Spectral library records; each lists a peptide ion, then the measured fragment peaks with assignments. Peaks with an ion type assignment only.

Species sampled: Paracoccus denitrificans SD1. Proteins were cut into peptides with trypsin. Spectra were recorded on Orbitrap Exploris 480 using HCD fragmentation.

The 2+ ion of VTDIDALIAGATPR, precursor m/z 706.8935
173.128 35 a2
175.119 11 y1
183.113 11 b2-H2O
185.128 9 int AL
201.123 47 b2
217.082 8 int TD
255.145 11 y2-NH3
272.172 20 y2
298.140 36 b3-H2O
300.155 19 int IDA
316.150 60 b3
344.146 11 int DID
373.219 14 y3
413.239 9 int IDAL
415.179 11 int DIDA
445.192 11 int TDID
501.278 67 y5
544.260 9 b5
572.315 100 y6
615.300 14 b6
685.399 94 y7
728.383 10 b7
798.484 55 y8
869.521 50 y9
984.547 100 y10
1097.636 17 y11
1212.658 34 y12
Certainty: 0.99

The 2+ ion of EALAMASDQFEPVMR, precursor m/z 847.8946
120.081 7 imm. F
157.133 5 int AL-CO
173.092 15 a2
175.090 6 int AM-CO
175.119 35 y1
183.077 7 b2-H2O
185.129 8 int AL
201.087 67 b2
203.084 14 int AM
256.164 6 int ALA
296.161 35 b3-H2O
306.159 14 y2
314.171 47 b3
357.212 7 a4
367.199 33 b4-H2O
385.208 26 b4
485.255 7 y4-NH3
502.280 84 y4
516.254 6 b5
631.323 26 y5
778.390 26 y6
906.448 38 y7
1021.477 28 y8
1108.506 78 y9
1179.546 100 y10
1310.585 64 y11
Certainty: 0.99

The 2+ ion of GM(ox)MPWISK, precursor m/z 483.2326
70.066 30 imm. P
84.081 9 imm. K-NH3
86.097 66 imm. L/I
104.053 10 imm. M
129.102 20 y1-H2O
130.086 11 y1-NH3
141.066 35 b2-CH4SO
147.113 23 y1
159.092 16 imm. W
205.064 100 b2
216.134 7 y2-H2O
234.145 32 y2
256.144 7 int PW-CO
272.107 9 b3-CH4SO
284.139 30 int PW
347.229 21 y3
397.223 14 int PWI
415.179 16 int MPW
451.233 13 parent-CH4SO++
528.261 7 int MPWI
533.310 10 y4
630.361 60 y5
761.401 44 y6
Certainty: 0.99

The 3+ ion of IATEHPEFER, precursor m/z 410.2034
86.097 100 imm. L/I
102.055 4 imm. E
110.072 25 imm. H
112.087 2 imm. R-NH3
120.081 5 imm. F
157.108 3 y1-H2O
157.134 15 a2
175.119 16 y1
185.129 7 b2
267.109 3 int EH
339.166 6 y5++
368.156 5 int TEH
407.696 13 y6++
439.192 4 int ATEH
451.232 3 y3
522.741 8 y8++
549.258 4 y9-H2O++
677.324 41 y5
814.388 5 y6
Certainty: 0.99